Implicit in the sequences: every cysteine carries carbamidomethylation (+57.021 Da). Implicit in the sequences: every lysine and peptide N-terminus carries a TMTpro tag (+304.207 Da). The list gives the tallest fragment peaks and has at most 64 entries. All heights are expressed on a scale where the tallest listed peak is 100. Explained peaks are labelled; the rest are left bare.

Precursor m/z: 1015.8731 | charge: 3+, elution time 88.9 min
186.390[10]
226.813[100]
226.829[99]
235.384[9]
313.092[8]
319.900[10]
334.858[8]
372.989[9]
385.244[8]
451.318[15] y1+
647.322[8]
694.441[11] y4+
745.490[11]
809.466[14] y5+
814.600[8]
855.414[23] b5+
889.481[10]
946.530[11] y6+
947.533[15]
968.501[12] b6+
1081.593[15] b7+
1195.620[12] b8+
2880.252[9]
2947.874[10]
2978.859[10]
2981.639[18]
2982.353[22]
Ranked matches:
  NYTGDILNFETATELLHDSGVK [strong]
Intensity explained: 23%; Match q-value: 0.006; Precursor neutral mass: 3044.597 Da

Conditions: Protease used: trypsin. Instrument | Orbitrap Fusion Lumos.